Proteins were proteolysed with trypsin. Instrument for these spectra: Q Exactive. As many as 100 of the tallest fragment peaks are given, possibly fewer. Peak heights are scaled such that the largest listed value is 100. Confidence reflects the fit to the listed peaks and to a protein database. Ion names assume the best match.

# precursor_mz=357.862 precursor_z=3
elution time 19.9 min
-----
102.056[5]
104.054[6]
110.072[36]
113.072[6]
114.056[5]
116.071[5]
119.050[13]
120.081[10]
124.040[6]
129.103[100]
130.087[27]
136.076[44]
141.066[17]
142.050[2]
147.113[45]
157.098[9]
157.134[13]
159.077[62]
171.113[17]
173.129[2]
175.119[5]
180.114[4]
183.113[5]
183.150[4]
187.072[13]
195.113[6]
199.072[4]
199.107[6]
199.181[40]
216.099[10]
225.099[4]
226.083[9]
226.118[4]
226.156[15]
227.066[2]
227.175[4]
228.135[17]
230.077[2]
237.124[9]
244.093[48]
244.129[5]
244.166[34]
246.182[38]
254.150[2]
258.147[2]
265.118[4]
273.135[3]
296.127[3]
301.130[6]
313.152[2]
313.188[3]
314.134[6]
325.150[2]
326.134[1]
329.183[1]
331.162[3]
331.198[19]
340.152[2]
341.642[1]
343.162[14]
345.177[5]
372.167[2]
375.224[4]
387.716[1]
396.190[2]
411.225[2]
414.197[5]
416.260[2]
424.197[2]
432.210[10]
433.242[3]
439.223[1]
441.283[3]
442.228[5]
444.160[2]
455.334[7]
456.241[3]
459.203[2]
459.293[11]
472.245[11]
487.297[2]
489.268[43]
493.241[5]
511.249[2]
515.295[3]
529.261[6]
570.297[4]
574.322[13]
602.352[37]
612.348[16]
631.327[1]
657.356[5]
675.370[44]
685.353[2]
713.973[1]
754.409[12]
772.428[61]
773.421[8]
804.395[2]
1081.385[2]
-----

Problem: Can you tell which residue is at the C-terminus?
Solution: K, that is, lysine.

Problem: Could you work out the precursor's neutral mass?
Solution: From (m/z − 1.00728) × 3 we get 1070.564 Da.

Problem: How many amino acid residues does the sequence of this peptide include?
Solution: A total of 10 residues.

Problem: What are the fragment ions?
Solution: y1 147.11 | y2 244.17 | y3 331.20 | y4 459.29 | y5 574.32 | y6 675.37 | y7 772.43 | y7+++ 258.15 | b2 187.07 | y1-H2O 129.10 | y1-NH3 130.09 | y2-H2O 226.16 | y3-H2O 313.19 | y3-H2O++ 157.10 | y4-H2O 441.28 | y6-H2O 657.36 | y6-H2O++ 329.18 | y7-H2O 754.41 | a2 159.08 | internal DKS-H2O 313.15 | internal PTD 314.13 | internal DKS 331.16 | internal TDK 345.18 | internal TDKS 432.21 | internal PTDK 442.23 | internal PTDKS 529.26

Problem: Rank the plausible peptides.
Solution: DALPTDKSPK
Probability: 99%
Runners-up: none found